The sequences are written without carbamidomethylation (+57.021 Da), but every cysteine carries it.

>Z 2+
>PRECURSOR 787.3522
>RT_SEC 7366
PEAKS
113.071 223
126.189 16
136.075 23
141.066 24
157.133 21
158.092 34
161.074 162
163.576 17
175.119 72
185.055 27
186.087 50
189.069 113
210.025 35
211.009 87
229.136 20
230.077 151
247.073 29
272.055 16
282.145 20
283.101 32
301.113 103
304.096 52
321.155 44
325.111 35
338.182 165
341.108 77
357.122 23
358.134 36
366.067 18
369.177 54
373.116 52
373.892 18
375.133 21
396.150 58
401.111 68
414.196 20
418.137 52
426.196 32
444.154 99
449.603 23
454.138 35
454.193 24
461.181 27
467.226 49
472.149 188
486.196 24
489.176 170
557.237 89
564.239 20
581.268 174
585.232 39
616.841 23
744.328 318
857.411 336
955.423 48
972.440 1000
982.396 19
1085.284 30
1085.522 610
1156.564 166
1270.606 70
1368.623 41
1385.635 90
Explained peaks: imm. Y = 136.075 | y1-NH3 = 158.092 | a2 = 161.074 | y1 = 175.119 | int. NA = 186.087 | b2 = 189.069 | int. DN = 230.077 | int. MD = 247.073 | int. DNA = 301.113 | b3 = 304.096 | y2-NH3 = 321.155 | y2 = 338.182 | b4-NH3 = 401.111 | int. DNAI = 414.196 | b4 = 418.137 | a5 = 461.181 | y3 = 467.226 | b5-NH3 = 472.149 | b5 = 489.176 | y4-NH3 = 564.239 | y4 = 581.268 | b6-NH3 = 585.232 | y5 = 744.328 | y6 = 857.411 | y7-NH3 = 955.423 | y7 = 972.440 | y8 = 1085.522 | y9 = 1156.564 | y10 = 1270.606 | y11 = 1385.635
Suggested sequence: GMDNAIDLYNEYR
ID confidence: 99%
PTMs: none
Intensity explained: 76%
Bonds covered: 11 of 12
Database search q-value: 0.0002
Precursor neutral mass: 1572.690 Da
Residues the ladder does not order: G1-M2

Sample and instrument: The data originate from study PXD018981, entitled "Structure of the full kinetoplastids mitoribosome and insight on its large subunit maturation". Organisms in this study: Leishmania tarentolae and Trypanosoma cruzi cruzi. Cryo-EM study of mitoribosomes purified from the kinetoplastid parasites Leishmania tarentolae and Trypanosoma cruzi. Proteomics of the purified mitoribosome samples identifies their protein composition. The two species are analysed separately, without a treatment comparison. The protein sample was treated with trypsin for digestion. The instrument was Q Exactive.